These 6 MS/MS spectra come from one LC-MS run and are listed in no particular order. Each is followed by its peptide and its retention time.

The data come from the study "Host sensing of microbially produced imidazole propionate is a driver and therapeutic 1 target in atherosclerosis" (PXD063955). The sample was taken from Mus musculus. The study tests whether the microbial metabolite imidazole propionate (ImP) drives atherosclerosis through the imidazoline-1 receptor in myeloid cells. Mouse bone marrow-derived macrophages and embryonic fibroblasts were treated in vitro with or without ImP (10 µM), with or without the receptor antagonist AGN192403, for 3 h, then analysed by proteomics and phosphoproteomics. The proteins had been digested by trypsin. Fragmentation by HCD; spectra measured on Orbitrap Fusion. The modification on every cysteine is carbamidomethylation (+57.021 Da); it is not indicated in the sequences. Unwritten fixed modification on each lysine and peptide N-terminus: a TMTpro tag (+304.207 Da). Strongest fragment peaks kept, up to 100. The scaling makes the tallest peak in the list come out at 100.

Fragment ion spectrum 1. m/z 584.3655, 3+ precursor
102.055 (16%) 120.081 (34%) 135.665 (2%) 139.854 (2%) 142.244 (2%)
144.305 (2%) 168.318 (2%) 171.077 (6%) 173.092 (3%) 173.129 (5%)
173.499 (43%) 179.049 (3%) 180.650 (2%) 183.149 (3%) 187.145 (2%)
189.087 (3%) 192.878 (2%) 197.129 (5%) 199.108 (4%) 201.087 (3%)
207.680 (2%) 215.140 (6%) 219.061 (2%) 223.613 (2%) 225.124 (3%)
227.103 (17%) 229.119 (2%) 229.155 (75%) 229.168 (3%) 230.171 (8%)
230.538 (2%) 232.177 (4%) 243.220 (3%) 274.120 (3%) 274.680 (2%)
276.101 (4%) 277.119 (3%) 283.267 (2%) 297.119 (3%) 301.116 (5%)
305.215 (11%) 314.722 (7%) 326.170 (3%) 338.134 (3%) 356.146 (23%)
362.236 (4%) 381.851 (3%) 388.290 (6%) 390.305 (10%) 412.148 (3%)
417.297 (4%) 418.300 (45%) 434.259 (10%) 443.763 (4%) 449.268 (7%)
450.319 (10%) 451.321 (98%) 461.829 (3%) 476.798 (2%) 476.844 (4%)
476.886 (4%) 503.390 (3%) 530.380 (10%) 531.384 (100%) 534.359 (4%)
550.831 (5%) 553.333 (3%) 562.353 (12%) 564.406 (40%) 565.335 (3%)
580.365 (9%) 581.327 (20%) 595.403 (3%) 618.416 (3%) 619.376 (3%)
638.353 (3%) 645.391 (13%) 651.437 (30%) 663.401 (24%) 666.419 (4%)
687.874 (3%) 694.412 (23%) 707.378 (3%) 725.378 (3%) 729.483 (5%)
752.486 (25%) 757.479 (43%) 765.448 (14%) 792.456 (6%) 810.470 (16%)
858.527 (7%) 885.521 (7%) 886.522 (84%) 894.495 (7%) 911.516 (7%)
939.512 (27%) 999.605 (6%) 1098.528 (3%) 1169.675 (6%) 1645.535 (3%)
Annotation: y1 (451.321), y2 (564.406), y3 (651.437), y4 (752.486), b1 (418.300), b2 (531.384), b4 (757.479), b5 (886.522), b6 (999.605), b8-H2O (1169.675), a1 (390.305), a2 (503.390), a4 (729.483), a5 (858.527), internal TS-H2O (171.077), internal IT-CO (187.145), internal TS (189.087), internal IT-H2O (197.129), internal PE-CO (199.108), internal IT (215.140), internal PE (227.103), internal PEE-H2O (338.134), internal PEE (356.146), immonium E (102.055), intact tag (305.215)
Putative peptide: ILPEEITSLK
Reliability: 99%
Eluted at 231.3 min

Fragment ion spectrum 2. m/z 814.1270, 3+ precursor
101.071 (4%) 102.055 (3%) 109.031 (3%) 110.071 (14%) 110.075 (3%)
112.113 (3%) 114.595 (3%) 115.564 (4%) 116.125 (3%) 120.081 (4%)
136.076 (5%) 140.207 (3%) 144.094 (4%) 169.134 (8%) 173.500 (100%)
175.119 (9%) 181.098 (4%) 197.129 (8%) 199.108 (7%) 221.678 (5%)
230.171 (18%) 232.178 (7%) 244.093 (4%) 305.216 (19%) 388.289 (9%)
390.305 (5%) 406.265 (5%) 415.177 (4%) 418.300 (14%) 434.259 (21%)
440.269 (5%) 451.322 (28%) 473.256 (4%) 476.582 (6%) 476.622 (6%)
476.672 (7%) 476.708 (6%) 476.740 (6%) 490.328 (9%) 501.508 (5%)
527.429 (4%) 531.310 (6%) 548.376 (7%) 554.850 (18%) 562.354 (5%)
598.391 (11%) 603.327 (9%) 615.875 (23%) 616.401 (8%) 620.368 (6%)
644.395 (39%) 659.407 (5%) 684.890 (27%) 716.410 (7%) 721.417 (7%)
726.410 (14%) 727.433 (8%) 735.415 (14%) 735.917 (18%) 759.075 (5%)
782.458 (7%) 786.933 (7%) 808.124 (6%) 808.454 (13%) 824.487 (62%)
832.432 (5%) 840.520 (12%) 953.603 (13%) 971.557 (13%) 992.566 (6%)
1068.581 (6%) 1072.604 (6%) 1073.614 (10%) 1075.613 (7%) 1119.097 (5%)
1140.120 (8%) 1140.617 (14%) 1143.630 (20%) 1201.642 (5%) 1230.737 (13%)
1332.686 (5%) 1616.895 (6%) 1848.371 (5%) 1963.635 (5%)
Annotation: y2 (598.391), y3 (727.433), y4 (824.487), y5 (971.557), y6 (1072.604), y7 (1201.642), y8 (1332.686), b1 (418.300), b3^2 (490.328), b4^2 (554.850), b5^2 (620.368), b6^2 (684.890), b7^2 (735.415), b8 (1616.895), b7-H2O^2 (726.410), a1 (390.305), prec-H2O^3 (808.124), prec-NH3^3 (808.454), internal PEK (659.407), immonium E (102.055), immonium F (120.081), intact tag (305.216), b7^2 M+1 (735.917)
Putative peptide: IKEEMETFPEKF
Reliability: 99%
Eluted at 202.9 min

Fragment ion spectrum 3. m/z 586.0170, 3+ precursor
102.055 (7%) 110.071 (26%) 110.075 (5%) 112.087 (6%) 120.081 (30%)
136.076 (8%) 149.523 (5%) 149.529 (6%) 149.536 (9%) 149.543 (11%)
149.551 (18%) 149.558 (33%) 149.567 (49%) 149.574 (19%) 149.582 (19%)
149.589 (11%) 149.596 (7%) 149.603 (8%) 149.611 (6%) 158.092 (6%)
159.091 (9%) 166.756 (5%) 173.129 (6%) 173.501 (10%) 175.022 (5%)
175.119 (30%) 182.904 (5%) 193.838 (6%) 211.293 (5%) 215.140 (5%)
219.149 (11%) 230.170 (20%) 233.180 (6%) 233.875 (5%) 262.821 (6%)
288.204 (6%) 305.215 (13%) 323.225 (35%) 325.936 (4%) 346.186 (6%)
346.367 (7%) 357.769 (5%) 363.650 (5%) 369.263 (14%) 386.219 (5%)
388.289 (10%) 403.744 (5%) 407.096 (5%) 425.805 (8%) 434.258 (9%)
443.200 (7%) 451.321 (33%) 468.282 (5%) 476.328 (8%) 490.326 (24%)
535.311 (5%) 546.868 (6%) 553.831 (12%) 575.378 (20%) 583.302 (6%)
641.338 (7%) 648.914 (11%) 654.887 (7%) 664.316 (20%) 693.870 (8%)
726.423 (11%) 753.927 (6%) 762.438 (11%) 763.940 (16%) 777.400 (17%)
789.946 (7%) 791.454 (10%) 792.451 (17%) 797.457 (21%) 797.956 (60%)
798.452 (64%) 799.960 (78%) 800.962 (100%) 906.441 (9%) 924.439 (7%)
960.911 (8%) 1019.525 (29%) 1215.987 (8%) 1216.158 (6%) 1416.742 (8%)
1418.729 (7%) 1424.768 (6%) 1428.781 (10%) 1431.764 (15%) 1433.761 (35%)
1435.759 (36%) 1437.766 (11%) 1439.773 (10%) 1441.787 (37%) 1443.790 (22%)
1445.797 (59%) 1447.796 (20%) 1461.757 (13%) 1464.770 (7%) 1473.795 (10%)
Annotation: y1 (175.119), y3 (346.186), y6 (664.316), y7 (777.400), y8 (906.441), y9 (1019.525), b1^2 (369.263), b2^2 (425.805), b3^2 (490.326), b4^2 (546.868), b5^2 (575.378), b6^2 (648.914), y1-NH3 (158.092), y4-NH3 (443.200), immonium E (102.055), immonium R-NH3 (112.087), immonium F (120.081), intact tag (305.215)
Putative peptide: KLEIGFNGNR
Reliability: 99%
Eluted at 92.5 min

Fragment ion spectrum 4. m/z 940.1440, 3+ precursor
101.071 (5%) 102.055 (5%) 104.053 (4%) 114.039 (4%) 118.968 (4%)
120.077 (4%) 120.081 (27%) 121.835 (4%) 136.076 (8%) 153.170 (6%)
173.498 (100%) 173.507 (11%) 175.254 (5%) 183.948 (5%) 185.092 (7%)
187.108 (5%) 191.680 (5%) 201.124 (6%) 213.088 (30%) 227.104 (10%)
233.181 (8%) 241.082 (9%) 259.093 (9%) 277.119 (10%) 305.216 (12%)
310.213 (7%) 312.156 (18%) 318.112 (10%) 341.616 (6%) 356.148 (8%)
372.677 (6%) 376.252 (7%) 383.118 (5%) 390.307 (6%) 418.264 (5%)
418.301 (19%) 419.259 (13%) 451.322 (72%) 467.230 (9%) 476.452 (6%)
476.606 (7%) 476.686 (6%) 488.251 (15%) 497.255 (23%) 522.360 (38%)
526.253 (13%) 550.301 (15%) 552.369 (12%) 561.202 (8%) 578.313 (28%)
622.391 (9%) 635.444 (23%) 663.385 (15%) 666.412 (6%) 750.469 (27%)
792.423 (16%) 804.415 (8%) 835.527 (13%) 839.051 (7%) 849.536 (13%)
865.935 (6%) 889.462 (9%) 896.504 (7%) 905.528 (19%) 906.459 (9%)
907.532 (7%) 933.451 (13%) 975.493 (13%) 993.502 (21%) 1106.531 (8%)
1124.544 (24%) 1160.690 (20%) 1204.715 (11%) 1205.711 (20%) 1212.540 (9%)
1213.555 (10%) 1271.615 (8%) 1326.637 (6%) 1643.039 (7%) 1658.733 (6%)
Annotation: y1 (451.322), y2 (522.360), y3 (635.444), y4 (750.469), y5 (849.536), y8 (1160.690), b1 (419.259), b2 (550.301), b3 (663.385), b4 (792.423), b6 (993.502), b7 (1124.544), b8 (1271.615), b11 (1658.733), b6-H2O (975.493), b7-H2O (1106.531), internal PDV (312.156), internal EEP (356.148), internal PDVVD (526.253), immonium E (102.055), immonium M (104.053), immonium F (120.081), intact tag (305.216)
Putative peptide: NMIENSMFEEEPDVVDLAK
Reliability: 99%
Eluted at 279.8 min

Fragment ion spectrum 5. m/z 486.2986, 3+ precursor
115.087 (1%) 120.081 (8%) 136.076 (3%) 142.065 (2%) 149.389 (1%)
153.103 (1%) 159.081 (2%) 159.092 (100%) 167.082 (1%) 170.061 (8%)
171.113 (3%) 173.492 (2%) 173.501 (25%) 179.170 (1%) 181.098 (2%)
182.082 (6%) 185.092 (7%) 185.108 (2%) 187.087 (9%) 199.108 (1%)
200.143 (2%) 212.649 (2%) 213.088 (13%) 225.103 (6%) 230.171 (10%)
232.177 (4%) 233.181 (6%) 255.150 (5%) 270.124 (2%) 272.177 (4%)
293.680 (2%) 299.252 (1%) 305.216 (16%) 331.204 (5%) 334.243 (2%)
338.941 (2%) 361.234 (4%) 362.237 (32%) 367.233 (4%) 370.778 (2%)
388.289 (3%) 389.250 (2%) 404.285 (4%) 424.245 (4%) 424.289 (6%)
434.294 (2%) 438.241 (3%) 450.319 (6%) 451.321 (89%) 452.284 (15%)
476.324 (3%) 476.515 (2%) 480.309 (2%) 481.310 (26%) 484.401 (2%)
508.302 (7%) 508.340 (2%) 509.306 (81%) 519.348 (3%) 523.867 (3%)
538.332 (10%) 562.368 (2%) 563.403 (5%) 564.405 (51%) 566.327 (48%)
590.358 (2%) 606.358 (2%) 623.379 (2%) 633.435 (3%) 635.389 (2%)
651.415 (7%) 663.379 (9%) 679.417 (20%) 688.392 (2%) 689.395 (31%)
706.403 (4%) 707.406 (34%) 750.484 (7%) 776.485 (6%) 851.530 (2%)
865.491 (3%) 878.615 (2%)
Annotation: y1 (451.321), y2 (564.405), y3 (750.484), y4 (851.530), b1 (362.237), b2 (509.306), b3 (606.358), b4 (707.406), y1-NH3 (434.294), y3-NH3^2 (367.233), b4-H2O (689.395), a1 (334.243), a2 (481.310), internal PT-CO (171.113), internal PT-H2O (181.098), internal PT (199.108), immonium F (120.081), immonium W (159.092), intact tag (305.216)
Putative peptide: GFPTWLK
Reliability: 99%
Eluted at 195.4 min

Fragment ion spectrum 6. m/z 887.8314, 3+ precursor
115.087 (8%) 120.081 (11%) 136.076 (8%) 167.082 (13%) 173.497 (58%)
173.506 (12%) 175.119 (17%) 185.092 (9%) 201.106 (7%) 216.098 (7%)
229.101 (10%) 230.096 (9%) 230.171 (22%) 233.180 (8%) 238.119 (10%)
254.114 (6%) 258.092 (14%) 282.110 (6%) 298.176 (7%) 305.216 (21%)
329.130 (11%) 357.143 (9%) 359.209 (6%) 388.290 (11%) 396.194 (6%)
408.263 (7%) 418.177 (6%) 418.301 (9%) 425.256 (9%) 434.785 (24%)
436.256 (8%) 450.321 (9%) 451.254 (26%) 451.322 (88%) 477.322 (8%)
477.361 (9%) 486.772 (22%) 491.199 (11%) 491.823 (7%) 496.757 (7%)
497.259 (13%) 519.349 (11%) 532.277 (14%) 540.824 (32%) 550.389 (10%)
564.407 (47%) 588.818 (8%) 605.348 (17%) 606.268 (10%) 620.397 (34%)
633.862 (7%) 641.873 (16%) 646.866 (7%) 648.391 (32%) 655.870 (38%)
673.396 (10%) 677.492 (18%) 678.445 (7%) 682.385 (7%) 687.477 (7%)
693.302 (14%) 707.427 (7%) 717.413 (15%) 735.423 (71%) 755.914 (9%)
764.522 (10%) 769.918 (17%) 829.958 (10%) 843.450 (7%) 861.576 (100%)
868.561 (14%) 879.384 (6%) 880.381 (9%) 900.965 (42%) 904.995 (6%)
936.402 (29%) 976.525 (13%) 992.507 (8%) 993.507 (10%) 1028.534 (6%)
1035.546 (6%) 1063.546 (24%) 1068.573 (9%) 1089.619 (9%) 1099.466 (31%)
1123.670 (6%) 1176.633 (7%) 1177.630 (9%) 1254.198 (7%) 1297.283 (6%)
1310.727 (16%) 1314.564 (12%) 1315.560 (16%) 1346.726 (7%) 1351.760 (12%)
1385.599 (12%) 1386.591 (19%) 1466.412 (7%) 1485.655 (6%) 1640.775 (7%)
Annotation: y1 (451.322), y2 (564.407), y3 (677.492), y4 (764.522), y5 (861.576), y7 (1123.670), y9 (1351.760), b1 (436.256), b2 (868.561), b2^2 (434.785), b4^2 (540.824), b5^2 (605.348), b6 (1310.727), b6^2 (655.870), b8^2 (769.918), b9^2 (843.450), b10^2 (900.965), b6-H2O^2 (646.866), a1 (408.263), internal PSL (298.176), internal PMFD (491.199), immonium F (120.081), intact tag (305.216)
Putative peptide: MKPDETPMFDPSLLK
Reliability: 99%
Probable co-eluting peptide: LTESPCALVASQYGWSGNMER (3+), giving y1 (175.119), b2 (519.349), y5 (606.268), b3 (648.391), y6 (693.302), b4 (735.423), y7 (879.384), y8 (936.402), b6 (992.507), b7 (1063.546), y9 (1099.466), b8 (1176.633), y11 (1314.564), y12 (1385.599)
Eluted at 225.5 min